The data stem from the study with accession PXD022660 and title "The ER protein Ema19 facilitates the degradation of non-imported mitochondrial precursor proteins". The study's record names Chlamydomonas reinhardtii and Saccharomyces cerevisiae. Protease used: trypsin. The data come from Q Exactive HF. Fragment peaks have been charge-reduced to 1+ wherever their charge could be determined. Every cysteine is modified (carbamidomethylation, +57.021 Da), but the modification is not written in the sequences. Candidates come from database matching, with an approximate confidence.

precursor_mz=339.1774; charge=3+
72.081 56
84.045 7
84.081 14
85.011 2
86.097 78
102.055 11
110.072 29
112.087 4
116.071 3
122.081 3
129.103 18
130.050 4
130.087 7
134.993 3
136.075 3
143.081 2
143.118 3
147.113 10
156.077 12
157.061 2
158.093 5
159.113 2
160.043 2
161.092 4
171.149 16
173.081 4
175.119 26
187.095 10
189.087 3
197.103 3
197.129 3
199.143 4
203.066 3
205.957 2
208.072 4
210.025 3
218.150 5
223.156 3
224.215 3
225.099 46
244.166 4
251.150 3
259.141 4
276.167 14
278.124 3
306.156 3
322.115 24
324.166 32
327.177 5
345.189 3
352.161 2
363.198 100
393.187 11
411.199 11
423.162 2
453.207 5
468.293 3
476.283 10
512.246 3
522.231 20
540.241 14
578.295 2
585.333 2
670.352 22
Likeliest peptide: SHVSEISTR
Match confidence: confident, 99%
Alternatives: -
Modifications: none
Formula: C41H70N14O16
Calculated monoisotopic mass: 1014.5094 Da
Mass error: +0.9 ppm
Intensity explained: 69%
Bonds covered: 7 of 8
From protein: eIF-2-alpha kinase activator GCN1 (GCN1, P33892)
Residues: 808-816
Organism: Saccharomyces cerevisiae
Observed mass: 1014.510 Da
Residues whose order the peaks leave open: S1-H2
Annotated peaks:
72.081 56 (imm. V)
84.045 7 (imm. E-H2O)
84.081 14 (n/a)
85.011 2 (n/a)
86.097 78 (imm. L/I)
102.055 11 (imm. E)
110.072 29 (imm. H)
112.087 4 (imm. R-NH3)
116.071 3 (n/a)
122.081 3 (n/a)
129.103 18 (n/a)
130.050 4 (n/a)
130.087 7 (n/a)
134.993 3 (n/a)
136.075 3 (n/a)
143.081 2 (n/a)
143.118 3 (n/a)
147.113 10 (n/a)
156.077 12 (n/a)
157.061 2 (n/a)
158.093 5 (y1-NH3)
159.113 2 (n/a)
160.043 2 (n/a)
161.092 4 (int ST-CO)
171.149 16 (n/a)
173.081 4 (n/a)
175.119 26 (y1)
187.095 10 (n/a)
189.087 3 (int ST)
197.103 3 (a2)
197.129 3 (n/a)
199.143 4 (n/a)
203.066 3 (n/a)
205.957 2 (n/a)
208.072 4 (n/a)
210.025 3 (n/a)
218.150 5 (n/a)
223.156 3 (n/a)
224.215 3 (n/a)
225.099 46 (b2)
244.166 4 (n/a)
251.150 3 (n/a)
259.141 4 (y2-NH3)
276.167 14 (y2)
278.124 3 (n/a)
306.156 3 (b3-H2O)
322.115 24 (n/a)
324.166 32 (b3)
327.177 5 (n/a)
345.189 3 (y3-H2O)
352.161 2 (n/a)
363.198 100 (y3)
393.187 11 (b4-H2O)
411.199 11 (b4)
423.162 2 (n/a)
453.207 5 (int HVSE)
468.293 3 (n/a)
476.283 10 (y4)
512.246 3 (a5)
522.231 20 (b5-H2O)
540.241 14 (b5)
578.295 2 (n/a)
585.333 2 (n/a)
670.352 22 (n/a)